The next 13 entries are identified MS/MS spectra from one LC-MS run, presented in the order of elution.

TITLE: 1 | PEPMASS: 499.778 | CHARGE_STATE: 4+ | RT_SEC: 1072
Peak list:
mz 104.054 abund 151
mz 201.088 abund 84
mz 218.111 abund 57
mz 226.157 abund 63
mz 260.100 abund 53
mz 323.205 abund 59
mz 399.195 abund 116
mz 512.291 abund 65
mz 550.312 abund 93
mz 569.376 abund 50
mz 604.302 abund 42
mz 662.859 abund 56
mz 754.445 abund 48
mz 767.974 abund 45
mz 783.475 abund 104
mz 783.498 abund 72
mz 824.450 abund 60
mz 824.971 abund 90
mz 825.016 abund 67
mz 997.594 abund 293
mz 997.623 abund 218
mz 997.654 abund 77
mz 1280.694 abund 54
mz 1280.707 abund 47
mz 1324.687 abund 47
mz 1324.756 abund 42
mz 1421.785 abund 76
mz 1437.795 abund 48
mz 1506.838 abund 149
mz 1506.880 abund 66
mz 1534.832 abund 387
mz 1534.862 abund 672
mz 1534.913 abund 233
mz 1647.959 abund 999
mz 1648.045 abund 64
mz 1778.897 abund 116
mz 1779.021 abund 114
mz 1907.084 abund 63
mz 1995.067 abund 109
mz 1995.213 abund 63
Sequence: PPKPVSKMRMATPLLMQA [0.90]
Protein's organism: Homo sapiens
Measured neutral mass: 1995.083 Da
Order taken from the database: P1-K3, P4-T12, Q17-A18
Interpreted peaks: {"y2": 218.111, "b3": 323.205, "b12²⁺": 662.859, "b13": 1421.785, "b14": 1534.862, "b14³⁺": 512.291, "b15": 1647.959, "y2-NH3": 201.088, "internal PK": 226.157, "imm(M)": 104.054}

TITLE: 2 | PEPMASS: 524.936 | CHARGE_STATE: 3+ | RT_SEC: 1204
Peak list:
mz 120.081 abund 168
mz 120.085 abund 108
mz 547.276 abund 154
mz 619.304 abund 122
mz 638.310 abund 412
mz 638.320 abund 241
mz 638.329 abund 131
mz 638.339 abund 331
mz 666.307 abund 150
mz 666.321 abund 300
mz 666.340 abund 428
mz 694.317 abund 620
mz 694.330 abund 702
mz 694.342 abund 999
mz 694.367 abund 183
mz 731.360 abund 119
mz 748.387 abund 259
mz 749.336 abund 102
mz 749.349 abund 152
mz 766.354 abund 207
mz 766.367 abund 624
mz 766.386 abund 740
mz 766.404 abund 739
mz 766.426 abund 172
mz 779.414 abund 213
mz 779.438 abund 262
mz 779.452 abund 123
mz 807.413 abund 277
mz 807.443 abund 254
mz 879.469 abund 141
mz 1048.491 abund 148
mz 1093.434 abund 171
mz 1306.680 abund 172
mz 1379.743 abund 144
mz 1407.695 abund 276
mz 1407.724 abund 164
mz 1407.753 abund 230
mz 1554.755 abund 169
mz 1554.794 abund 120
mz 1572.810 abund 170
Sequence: GRFEGFIQTRGGTF [0.90]
Protein's organism: Homo sapiens
Measured neutral mass: 1571.786 Da
Order taken from the database: G1-F6, T9-G12
Interpreted peaks: {"y6": 638.329, "y7": 766.386, "y8": 879.469, "b6": 694.330, "b7": 807.413, "b12": 1306.680, "b13": 1407.724, "y7-H2O": 748.387, "y7-NH3": 749.349, "a6": 666.340, "imm(F)": 120.081}

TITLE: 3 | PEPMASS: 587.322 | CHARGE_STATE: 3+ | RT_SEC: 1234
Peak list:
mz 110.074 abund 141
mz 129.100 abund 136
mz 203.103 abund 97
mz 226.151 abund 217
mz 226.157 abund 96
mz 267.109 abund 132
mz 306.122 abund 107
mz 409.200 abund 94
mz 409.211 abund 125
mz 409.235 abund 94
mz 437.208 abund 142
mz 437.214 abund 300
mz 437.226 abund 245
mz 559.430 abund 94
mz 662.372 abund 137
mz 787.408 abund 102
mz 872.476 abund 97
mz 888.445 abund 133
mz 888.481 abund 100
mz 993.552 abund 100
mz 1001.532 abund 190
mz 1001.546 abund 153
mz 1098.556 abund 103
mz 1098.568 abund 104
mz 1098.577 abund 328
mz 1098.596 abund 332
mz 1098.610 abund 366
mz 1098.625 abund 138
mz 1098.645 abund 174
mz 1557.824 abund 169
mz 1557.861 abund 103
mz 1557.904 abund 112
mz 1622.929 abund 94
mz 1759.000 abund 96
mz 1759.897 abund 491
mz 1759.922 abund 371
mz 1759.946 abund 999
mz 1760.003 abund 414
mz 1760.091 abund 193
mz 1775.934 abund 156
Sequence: HEGLPKPLTLRWEPS [0.99]
Protein's organism: Homo sapiens
Measured neutral mass: 1758.944 Da
Order taken from the database: H1-E2, G3-L4, P5-K6, L10-E13, P14-S15
Interpreted peaks: {"y2": 203.103, "y6": 787.408, "y7": 888.445, "y8": 1001.546, "y9": 1098.596, "b2": 267.109, "b4": 437.214, "b6": 662.372, "b13": 1557.861, "b3-H2O": 306.122, "precursor": 1759.946, "imm(H)": 110.074}

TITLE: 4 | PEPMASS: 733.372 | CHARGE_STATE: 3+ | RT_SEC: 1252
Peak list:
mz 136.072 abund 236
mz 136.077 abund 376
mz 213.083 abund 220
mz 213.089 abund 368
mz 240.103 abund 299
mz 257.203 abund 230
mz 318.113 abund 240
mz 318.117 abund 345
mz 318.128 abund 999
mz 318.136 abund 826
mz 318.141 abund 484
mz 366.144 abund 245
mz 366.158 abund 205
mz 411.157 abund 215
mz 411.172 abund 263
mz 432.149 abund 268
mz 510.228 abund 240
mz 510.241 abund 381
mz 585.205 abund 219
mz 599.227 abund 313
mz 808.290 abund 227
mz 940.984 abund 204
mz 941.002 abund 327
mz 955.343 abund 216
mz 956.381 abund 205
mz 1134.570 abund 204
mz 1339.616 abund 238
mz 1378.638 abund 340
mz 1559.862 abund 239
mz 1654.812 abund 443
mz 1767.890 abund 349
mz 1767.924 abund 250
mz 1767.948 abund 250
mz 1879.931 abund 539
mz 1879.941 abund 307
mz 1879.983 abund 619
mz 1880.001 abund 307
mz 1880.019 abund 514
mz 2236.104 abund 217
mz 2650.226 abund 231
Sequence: KPRPSEVPQDEDIYILPDS [0.90]
Protein's organism: Homo sapiens
Measured neutral mass: 2197.094 Da
Order taken from the database: K1-D10, E11-D12, I13-Y14, P17-S19
Interpreted peaks: {"y3": 318.128, "b10": 1134.570, "b12": 1378.638, "b14": 1654.812, "b15": 1767.890, "b16²⁺": 940.984, "imm(Y)": 136.077}

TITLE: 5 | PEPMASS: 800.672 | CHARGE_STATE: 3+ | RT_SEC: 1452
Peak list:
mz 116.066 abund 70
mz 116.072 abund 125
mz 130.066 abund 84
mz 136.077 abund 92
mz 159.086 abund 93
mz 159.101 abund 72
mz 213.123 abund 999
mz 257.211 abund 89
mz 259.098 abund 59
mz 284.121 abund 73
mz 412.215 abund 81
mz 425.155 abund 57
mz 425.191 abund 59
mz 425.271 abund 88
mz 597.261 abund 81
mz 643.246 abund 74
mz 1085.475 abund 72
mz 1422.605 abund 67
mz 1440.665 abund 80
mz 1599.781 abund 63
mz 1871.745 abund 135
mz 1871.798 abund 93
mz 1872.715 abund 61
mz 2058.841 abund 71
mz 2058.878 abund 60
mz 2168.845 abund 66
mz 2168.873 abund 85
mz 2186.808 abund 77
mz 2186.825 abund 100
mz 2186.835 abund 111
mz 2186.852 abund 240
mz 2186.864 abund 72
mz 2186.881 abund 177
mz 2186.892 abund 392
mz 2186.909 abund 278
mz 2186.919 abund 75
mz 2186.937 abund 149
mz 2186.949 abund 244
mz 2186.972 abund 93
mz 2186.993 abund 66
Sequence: PDAKKPEDWDEEMDGEWEPP [0.90]
Protein's organism: Homo sapiens
Measured neutral mass: 2398.994 Da
Order taken from the database: P1-A3, K5-W17
Interpreted peaks: {"y1": 116.072, "y2": 213.123, "b3": 284.121, "b4": 412.215, "b17": 2058.841, "y18-H2O²⁺": 1085.475, "b12-H2O": 1422.605}

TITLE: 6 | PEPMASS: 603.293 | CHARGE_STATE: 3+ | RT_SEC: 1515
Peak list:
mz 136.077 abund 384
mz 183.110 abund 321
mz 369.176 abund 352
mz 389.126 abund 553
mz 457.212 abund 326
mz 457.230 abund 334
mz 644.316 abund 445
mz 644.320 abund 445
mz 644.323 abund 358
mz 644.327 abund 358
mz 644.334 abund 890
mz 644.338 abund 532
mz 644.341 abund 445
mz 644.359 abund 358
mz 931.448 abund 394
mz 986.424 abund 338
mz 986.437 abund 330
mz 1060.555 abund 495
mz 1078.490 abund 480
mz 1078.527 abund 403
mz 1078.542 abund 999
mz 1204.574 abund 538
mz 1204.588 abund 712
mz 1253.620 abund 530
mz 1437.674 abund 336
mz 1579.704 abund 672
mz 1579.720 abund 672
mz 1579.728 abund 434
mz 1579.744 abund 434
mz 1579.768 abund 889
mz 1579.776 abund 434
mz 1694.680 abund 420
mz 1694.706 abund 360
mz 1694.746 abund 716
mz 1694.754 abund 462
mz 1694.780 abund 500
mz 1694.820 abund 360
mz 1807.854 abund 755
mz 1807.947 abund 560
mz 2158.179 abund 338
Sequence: LDSDDAIFTWPDREK [0.90]
Protein's organism: Homo sapiens
Measured neutral mass: 1806.857 Da
Order taken from the database: S3-I7, T9-W10, P11-K15
Interpreted peaks: {"y5": 644.338, "y7": 931.448, "y8": 1078.527, "y13": 1579.744, "y14": 1694.754, "y7-H2O²⁺": 457.230}

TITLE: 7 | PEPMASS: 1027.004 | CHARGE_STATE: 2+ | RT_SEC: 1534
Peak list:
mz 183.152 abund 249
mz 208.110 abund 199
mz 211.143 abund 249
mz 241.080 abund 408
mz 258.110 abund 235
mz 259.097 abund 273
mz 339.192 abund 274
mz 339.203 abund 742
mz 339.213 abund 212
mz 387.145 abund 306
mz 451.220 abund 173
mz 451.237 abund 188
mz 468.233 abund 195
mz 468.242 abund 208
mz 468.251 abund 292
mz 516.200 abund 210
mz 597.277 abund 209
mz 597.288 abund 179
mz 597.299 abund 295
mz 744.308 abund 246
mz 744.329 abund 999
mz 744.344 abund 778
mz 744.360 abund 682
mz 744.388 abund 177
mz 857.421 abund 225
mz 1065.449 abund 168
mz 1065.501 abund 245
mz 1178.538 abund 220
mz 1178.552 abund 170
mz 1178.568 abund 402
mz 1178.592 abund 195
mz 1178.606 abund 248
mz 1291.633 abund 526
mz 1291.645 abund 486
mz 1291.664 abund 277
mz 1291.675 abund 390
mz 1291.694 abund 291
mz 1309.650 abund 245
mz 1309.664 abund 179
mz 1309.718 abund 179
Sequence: QPKNEEDIEIIPIQEEE [0.90]
Protein's organism: Homo sapiens
Measured neutral mass: 2051.993 Da
Order taken from the database: Q1-N4, E6-I10, P12-E17
Interpreted peaks: {"y6": 744.344, "y7": 857.421, "b4": 468.251, "b5": 597.299, "b11": 1309.664, "y2-H2O": 259.097, "y4-H2O": 516.200, "y11-H2O": 1309.650, "b2-H2O": 208.110, "b4-NH3": 451.237, "b9-H2O": 1065.501, "b10-H2O": 1178.568, "b11-H2O": 1291.645, "internal PIQ": 339.203, "internal PIQE": 468.242, "internal PIQEE": 597.288}

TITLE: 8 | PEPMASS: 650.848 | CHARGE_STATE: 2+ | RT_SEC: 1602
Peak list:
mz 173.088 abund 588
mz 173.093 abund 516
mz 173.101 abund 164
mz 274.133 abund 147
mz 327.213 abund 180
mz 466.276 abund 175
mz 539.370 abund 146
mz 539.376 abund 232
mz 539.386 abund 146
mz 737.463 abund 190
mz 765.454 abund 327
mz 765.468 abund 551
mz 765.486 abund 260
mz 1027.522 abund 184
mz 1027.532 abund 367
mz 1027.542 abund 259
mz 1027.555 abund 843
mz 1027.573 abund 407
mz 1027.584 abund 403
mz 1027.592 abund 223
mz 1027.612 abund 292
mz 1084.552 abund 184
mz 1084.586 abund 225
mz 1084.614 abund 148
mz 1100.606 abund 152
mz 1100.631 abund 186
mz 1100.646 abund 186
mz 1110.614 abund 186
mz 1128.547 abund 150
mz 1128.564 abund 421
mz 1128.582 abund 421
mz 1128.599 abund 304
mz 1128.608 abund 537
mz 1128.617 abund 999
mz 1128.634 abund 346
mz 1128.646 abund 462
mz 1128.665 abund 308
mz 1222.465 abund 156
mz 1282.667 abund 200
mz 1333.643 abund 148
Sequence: GIRVLPEFDTPG [0.90]
Protein's organism: Homo sapiens
Measured neutral mass: 1299.681 Da
Order taken from the database: G1-R3, V4-L5, P6-E7, F8-D9, P11-G12
Interpreted peaks: {"y2": 173.093, "b3": 327.213, "b5": 539.370, "b7": 765.468, "b9": 1027.555, "b10": 1128.608, "b10-H2O": 1110.614}

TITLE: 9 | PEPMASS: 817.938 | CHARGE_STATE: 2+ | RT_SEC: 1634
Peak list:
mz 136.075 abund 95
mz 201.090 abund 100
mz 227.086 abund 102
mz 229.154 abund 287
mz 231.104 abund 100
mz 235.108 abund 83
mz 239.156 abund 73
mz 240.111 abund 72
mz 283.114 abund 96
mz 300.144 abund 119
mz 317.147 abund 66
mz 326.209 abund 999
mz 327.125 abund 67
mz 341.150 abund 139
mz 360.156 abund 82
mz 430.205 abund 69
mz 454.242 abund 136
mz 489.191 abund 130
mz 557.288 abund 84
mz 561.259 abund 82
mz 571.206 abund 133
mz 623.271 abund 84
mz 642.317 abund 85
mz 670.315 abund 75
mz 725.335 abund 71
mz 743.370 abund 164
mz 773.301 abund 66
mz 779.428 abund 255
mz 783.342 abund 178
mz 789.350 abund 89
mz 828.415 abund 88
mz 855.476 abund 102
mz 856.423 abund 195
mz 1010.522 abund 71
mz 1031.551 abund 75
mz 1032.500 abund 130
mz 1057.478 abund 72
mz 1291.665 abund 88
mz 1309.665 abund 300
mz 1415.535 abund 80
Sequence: AEVEKDAIPENLPPL [0.90]
Protein's organism: Bos taurus
Measured neutral mass: 1633.861 Da
Order taken from the database: A1-E2, V3-K5, D6-A7, P9-L12, P14-L15
Interpreted peaks: {"y2": 229.154, "y3": 326.209, "y7": 779.428, "b2": 201.090, "b5": 557.288, "b7": 743.370, "b12": 1309.665, "b7-H2O": 725.335, "b12-H2O": 1291.665}

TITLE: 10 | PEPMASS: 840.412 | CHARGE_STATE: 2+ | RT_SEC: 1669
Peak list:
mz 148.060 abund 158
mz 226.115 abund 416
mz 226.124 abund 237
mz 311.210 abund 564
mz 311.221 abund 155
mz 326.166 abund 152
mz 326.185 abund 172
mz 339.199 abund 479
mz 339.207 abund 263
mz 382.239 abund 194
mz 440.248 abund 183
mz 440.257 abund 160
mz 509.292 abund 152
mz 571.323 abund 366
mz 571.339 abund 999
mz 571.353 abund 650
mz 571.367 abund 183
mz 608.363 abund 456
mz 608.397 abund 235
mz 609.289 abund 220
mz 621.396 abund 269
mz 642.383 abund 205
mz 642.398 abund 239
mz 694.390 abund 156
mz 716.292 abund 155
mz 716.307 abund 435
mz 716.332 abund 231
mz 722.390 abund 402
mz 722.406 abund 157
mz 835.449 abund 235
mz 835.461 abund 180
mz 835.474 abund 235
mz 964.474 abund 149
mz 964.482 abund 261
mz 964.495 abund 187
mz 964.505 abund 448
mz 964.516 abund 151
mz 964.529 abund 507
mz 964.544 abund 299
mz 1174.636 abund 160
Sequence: VGSDLHLIEPLDEGGE [0.90]
Protein's organism: Homo sapiens
Measured neutral mass: 1678.809 Da
Order taken from the database: V1-H6, P10-L11, D12-G15
Interpreted peaks: {"y1": 148.060, "y7": 716.307, "b6": 609.289, "b7": 722.390, "b8": 835.461, "b9": 964.505, "b11": 1174.636, "b3-H2O": 226.115}

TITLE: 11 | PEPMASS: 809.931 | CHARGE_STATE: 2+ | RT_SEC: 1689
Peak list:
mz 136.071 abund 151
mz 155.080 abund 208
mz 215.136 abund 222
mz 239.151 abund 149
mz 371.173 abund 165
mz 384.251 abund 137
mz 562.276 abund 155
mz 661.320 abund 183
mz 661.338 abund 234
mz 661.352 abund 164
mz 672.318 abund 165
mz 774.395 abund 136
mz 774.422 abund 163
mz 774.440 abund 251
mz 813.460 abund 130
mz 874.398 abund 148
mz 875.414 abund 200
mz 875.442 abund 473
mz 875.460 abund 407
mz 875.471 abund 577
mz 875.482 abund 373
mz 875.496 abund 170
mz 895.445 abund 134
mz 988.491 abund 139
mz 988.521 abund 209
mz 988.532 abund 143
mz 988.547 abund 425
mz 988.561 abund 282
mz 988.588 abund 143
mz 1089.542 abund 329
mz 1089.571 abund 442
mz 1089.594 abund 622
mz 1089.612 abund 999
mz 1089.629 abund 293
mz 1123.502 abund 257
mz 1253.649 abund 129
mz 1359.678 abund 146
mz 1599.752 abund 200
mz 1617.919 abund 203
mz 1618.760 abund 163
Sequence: FDGPITITIVNRDGT [0.90]
Protein's organism: Homo sapiens
Measured neutral mass: 1617.847 Da
Order taken from the database: F1-I5, I9-T15
Interpreted peaks: {"y7": 774.422, "y8": 875.460, "y9": 988.547, "y10": 1089.594}

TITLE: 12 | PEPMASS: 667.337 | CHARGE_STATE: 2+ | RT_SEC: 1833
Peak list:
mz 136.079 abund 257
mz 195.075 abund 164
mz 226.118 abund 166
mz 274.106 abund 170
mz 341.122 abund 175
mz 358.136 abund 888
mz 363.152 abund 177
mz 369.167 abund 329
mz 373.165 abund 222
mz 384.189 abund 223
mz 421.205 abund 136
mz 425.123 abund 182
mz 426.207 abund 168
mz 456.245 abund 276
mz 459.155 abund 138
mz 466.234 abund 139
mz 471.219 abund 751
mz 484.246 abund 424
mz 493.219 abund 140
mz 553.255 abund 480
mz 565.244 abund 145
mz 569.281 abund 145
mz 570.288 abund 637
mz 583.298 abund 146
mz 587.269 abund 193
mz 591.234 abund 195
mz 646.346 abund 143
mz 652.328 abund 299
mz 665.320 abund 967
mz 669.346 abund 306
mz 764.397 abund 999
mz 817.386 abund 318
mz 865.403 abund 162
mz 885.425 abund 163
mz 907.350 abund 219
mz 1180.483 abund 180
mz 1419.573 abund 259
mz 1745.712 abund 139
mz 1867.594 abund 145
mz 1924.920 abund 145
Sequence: DNQLVVPSEGLY [0.90]
Protein's organism: Homo sapiens
Measured neutral mass: 1332.659 Da
Order taken from the database: D1-Q3, P7-Y12
Interpreted peaks: {"y6": 665.320, "y7": 764.397, "b3": 358.136, "b4": 471.219, "b5": 570.288, "b6": 669.346, "b5-NH3": 553.255, "b6-NH3": 652.328, "internal SEG": 274.106}

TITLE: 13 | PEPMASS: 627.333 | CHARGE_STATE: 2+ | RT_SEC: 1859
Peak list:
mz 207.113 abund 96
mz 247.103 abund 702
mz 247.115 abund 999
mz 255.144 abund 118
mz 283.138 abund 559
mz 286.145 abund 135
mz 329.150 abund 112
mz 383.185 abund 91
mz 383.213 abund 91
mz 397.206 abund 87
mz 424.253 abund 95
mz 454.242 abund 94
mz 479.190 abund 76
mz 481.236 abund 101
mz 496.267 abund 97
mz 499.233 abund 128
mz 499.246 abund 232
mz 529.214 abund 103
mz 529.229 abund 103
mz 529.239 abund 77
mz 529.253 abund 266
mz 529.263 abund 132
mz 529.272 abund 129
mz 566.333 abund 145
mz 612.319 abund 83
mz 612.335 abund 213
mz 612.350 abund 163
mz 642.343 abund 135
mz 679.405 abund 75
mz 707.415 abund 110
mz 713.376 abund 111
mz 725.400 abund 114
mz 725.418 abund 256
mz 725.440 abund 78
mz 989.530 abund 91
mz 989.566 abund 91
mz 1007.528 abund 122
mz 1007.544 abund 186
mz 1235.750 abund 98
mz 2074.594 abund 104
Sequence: IGLDAAALPGQPM [0.90]
Protein's organism: Homo sapiens
Measured neutral mass: 1252.651 Da
Order taken from the database: I1-A6, P9-Q11, P12-M13
Interpreted peaks: {"y2": 247.115, "y5": 529.239, "y7": 713.376, "b7": 612.335, "b8": 725.418, "b11": 1007.544, "b8-H2O": 707.415, "b11-H2O": 989.530, "internal PGQ": 283.138}

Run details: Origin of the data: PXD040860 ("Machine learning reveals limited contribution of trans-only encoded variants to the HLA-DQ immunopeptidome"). Derived from Homo sapiens. The sample: run type: fraction series; strain: IHW09031; material: HLA-homozygous B lymphoblastoid cells; medium: RPMI with 15% fetal bovine serum and sodium pyruvate; extract: HLA-DQ-bound peptides (SPVL3 antibody affinity eluate); fraction: RP-HPLC fraction 22. Was there a digestion step? No, the peptides were measured without protease treatment. These spectra were measured on TripleTOF 5600.